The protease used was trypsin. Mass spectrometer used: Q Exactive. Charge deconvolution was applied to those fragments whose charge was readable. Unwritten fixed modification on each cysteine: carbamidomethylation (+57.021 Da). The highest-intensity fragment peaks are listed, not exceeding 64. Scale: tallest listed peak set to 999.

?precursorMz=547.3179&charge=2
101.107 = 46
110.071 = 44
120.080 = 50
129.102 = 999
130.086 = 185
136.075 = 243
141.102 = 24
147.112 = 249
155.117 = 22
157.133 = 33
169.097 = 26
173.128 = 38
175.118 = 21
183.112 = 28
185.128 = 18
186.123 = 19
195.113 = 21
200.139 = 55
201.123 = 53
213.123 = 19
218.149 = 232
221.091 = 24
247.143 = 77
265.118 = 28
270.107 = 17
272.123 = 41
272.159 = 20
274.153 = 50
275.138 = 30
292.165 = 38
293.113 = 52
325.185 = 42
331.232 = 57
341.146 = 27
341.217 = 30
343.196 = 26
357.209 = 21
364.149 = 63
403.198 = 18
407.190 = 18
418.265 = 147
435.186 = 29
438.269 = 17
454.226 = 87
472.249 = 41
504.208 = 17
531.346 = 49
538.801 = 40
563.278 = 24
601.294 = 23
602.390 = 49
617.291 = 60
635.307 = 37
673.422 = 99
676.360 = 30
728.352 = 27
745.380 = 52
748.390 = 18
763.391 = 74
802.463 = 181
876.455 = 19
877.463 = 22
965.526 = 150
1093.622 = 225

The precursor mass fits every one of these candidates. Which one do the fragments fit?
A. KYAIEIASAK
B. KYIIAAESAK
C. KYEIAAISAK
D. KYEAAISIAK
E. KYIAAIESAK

Answer D: KYEAAISIAK. How many b and y ions match? 5 for A, 5 for B, 8 for C, 13 for D and 6 for E.

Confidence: 0.99
Identified fragments:
y1	147.112
y2	218.149
y3	331.232
y4	418.265
y5	531.346
y6	602.390
y7	673.422
y8	802.463
y9	965.526
b2	292.165
b5	563.278
b6	676.360
b7	763.391
y1-H2O	129.102
y1-NH3	130.086
y2-H2O	200.139
y2-NH3	201.123
b2-H2O	274.153
b2-NH3	275.138
b3-H2O	403.198
b7-H2O	745.380
a1	101.107
prec-NH3++	538.801
prec	1093.622
internal-AI-CO	157.133
internal-AI	185.128
internal-YE-CO	265.118
internal-EAA	272.123
internal-AIS	272.159
internal-YE	293.113
internal-AAIS	343.196
internal-YEA	364.149
internal-YEAA	435.186
immonium Y	136.075